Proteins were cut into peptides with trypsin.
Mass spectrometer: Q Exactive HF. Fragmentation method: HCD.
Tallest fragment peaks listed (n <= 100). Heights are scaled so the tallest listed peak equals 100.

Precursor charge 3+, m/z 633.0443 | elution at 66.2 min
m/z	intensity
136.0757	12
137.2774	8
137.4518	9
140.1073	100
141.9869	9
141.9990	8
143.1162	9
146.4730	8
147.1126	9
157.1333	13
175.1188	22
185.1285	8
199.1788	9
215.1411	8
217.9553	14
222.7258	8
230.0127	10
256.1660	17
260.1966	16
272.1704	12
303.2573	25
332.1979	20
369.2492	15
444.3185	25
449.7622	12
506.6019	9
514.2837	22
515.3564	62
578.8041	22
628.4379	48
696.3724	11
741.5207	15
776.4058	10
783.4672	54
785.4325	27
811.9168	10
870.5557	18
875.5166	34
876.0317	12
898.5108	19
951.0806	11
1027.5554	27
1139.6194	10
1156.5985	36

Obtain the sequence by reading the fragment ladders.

Precursor neutral mass is 1896.111 Da (m/z 633.0443, charge state 3+).

In the y series, reading runs from the C-terminus and begins at water plus a proton (19.018):
y1 147.1126: +128.0948 = K
y2 260.1966: +113.0840 = L/I
y? 444.3185: +184.1219 = a gap (could be A + L/I, in either order)
y? 515.3564: +71.0379 = A
y? 628.4379: +113.0815 = L/I
y? 741.5207: +113.0828 = L/I
y? 870.5557: +129.0350 = E
Difference between MH+ and the last y ion: 1026.56 = residues not identified by this step

b series, read from the N-terminus, starting from a proton (1.007):
b? 332.1979: +331.1906 = residues not identified by this step
b? 785.4325: +453.2346 = residues not identified by this step
b? 898.5108: +113.0783 = L/I
b? 1027.5554: +129.0446 = E
b? 1156.5985: +129.0431 = E

The steps fix [331.1906 Da][453.2346 Da]LEELLA[184.1219 Da]LK, where a mass stands for residues that they leave open. I and L are not distinguished.

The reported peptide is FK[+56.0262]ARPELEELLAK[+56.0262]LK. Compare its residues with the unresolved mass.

FK[+56.0262] accounts for the 331.1906 gap (calc. 331.190).
ARPE accounts for the 453.2346 gap (calc. 453.234).
K[+56.0262] accounts for the 184.1219 gap (calc. 184.121).
Calculated mass 1896.108 Da; observed 1896.111 Da.

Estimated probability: 0.90
Identified fragments: y4 = 515.3564 | y13²⁺ = 783.4672 | y5 = 628.4379 | b9 = 1156.5985 | y14²⁺ = 875.5166 | b8 = 1027.5554 | b6 = 785.4325 | y3 = 444.3185 | b9²⁺ = 578.8041 | b8²⁺ = 514.2837 | b2 = 332.1979 | b7 = 898.5108 | y7 = 870.5557 | internal-K[+56.0262]A = 256.1660 | y2 = 260.1966 | internal-LAK[+56.0262] = 369.2492 | y6 = 741.5207 | internal-LA-CO = 157.1333 | b7²⁺ = 449.7622 | y1 = 147.1126 | internal-LA = 185.1285